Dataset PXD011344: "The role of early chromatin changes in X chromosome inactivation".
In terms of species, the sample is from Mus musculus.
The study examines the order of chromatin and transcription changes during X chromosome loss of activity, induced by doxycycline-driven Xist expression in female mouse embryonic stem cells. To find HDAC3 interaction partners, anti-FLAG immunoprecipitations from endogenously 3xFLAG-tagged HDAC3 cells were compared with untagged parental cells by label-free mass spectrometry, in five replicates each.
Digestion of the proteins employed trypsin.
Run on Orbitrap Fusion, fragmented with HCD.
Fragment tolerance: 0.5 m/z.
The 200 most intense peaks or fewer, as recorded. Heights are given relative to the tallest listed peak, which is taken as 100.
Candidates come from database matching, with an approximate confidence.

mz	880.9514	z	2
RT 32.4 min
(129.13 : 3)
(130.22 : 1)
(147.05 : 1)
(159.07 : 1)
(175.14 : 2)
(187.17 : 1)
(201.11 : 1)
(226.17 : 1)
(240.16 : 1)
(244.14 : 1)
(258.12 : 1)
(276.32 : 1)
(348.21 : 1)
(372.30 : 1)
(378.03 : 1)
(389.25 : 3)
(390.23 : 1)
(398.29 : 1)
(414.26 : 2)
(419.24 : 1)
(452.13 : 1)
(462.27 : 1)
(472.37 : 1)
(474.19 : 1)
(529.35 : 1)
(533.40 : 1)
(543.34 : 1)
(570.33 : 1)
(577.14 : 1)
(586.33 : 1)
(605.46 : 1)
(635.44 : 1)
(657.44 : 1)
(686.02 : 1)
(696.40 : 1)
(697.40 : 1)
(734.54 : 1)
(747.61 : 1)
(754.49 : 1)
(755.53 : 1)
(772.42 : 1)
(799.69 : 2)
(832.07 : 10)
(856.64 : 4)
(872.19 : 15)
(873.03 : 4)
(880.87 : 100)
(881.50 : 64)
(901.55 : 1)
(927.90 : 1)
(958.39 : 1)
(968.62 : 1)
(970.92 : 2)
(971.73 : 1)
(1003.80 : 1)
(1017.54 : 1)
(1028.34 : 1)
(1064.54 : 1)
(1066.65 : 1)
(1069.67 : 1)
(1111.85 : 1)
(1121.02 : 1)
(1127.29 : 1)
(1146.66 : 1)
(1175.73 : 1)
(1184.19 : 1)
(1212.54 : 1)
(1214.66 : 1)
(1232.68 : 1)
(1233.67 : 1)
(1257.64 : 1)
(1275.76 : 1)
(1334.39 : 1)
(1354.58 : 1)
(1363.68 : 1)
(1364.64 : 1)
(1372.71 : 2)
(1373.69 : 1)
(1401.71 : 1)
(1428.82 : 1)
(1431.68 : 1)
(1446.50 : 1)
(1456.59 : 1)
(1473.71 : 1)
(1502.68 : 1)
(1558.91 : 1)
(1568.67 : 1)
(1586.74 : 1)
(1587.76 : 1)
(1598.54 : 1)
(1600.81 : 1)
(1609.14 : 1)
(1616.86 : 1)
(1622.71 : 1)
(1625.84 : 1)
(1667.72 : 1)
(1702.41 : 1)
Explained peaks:
175.14: y1 +R
389.25: y3 +TI
605.46: y5 +TD
1232.68: y11
1363.68: y12 +M
398.29: b3 +QLR
529.35: b4 +M
968.62: b8
1069.67: b9 +T
1257.64: b11 +ST
1372.71: b12 +D
1473.71: b13 +T
372.30: y3-NH3
1214.66: y11-H2O
872.19: parent-H2O 2+
390.23: y3 isotope
1233.67: y11 isotope
1364.64: y12 isotope
1373.69: b12 isotope
Proposed sequence: QLRMPNEVTSTDTIR (very strong)
Modified residues: none
Monoisotopic mass: 1759.8887 Da
Precursor error: -0.2 ppm
Explained intensity: 12%
Cleavages seen: 9 of 14
Neutral mass: 1759.888 Da
Order not fixed by the main ion series: Q1-R3, P5-V8